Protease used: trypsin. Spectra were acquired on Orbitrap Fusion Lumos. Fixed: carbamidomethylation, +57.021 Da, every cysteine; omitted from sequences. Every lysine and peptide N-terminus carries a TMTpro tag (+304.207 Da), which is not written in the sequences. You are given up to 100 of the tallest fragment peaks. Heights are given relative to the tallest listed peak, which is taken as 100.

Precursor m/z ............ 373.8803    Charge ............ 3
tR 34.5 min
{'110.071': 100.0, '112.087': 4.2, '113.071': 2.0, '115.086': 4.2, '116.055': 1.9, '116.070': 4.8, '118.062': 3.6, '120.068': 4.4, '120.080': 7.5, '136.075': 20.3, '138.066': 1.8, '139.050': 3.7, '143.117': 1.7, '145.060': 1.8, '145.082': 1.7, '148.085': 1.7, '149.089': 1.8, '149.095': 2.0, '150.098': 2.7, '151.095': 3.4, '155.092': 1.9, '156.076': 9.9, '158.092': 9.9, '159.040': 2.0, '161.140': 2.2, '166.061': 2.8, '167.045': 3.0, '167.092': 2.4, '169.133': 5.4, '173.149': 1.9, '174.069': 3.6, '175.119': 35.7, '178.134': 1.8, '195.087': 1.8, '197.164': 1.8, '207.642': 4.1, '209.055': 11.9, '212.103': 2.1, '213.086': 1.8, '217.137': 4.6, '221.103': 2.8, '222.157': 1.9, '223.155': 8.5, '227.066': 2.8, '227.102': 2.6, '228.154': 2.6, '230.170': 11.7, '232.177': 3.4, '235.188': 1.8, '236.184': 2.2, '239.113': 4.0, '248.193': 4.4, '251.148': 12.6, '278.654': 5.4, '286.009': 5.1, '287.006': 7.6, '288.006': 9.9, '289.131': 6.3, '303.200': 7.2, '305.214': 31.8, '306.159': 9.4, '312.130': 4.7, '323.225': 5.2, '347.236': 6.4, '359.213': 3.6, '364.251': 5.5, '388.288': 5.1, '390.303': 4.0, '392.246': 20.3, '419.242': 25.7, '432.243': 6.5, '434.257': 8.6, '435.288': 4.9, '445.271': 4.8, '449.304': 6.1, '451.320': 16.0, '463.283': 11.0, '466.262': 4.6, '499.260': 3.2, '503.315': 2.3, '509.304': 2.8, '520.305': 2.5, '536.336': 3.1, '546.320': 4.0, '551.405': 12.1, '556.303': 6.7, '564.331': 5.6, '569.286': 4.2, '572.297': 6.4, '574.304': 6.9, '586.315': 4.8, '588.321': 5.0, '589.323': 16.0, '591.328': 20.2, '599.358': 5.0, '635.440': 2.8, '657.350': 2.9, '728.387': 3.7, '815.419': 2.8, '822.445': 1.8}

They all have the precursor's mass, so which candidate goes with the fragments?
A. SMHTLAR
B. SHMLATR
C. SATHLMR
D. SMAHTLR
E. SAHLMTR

SATHLMR, choice C. b and y ions that find a matching peak: 3 for A, 4 for B, 10 for C, 3 for D and 5 for E.

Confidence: very strong
Matched peaks: 110.07 -> imm H, 175.12 -> y1, 305.21 -> cleaved tag, 419.24 -> y3, 392.25 -> b1, 463.28 -> b2, 158.09 -> y1-NH3, 306.16 -> y2, 556.30 -> y4, 289.13 -> y2-NH3, 564.33 -> b3, 364.25 -> a1, 278.65 -> y4²⁺, 435.29 -> a2, 445.27 -> b2-H2O, 112.09 -> imm R-NH3, 546.32 -> b3-H2O, 728.39 -> y6, 536.34 -> a3, 657.35 -> y5